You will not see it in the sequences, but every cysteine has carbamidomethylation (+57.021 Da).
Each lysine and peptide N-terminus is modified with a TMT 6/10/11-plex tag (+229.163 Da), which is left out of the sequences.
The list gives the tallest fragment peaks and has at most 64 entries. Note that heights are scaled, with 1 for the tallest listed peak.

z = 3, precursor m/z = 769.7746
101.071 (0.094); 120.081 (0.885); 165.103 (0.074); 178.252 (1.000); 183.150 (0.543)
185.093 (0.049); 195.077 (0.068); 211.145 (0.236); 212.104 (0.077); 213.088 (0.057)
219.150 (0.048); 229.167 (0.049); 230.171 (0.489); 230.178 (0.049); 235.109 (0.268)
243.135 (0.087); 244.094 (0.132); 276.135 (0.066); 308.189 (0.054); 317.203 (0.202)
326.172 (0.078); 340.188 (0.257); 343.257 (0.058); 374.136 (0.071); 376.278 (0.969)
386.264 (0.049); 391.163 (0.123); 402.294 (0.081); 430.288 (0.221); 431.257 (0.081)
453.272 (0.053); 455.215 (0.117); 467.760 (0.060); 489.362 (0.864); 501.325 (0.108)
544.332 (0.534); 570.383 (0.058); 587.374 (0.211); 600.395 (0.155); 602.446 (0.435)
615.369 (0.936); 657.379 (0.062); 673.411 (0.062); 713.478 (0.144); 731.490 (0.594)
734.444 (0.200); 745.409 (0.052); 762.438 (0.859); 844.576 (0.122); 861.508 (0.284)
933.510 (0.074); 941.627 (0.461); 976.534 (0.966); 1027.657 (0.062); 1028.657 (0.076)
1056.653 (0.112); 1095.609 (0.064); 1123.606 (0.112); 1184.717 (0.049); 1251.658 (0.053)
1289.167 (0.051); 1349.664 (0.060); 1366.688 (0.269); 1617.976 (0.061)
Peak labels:
376.278  y1
489.362  y2
602.446  y3
731.490  y4
844.576  y5
941.627  y6
1056.653  y7
1184.717  y8
317.203  b1
430.288  b2
544.332  b3
615.369  b4
762.438  b5
861.508  b6
976.534  b7
1123.606  b8
1251.658  b9
1366.688  b10
713.478  y4-H2O
745.409  b5-NH3
1349.664  b10-NH3
402.294  a2
587.374  a4
734.444  a5
1095.609  a8
183.150  int PI-CO
185.093  int DP-CO
211.145  int PI
213.088  int DP
243.135  int IE
244.094  int QD
276.135  int FQ
326.172  int DPI
340.188  int PIE
391.163  int DFQ
453.272  int PIEI
455.215  int DPIE
101.071  Imm-Q
120.081  Imm-F
230.171  tag ion
Rank 1: SINAFVDFQDPIEIIK
Estimated probability: 0.99
Mods: only the fixed ones
Elemental formula: C102[13C]8H173N21[15N]2O30
Share of listed intensity explained: 81%
Bond coverage: 15 of 15
Observed mass: 2306.302 Da
Termini: one end was not made by the enzyme

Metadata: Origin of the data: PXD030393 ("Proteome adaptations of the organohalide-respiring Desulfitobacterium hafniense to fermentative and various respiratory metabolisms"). Organism: Desulfitobacterium hafniense DCB-2. Recorded for this sample: strain: DCB-2; material: cells; extract: OFF-Gel peptide fraction; fraction: 01. Proteolytic enzyme: trypsin. The measurements used Orbitrap Fusion Lumos as the mass spectrometer and HCD for fragmentation.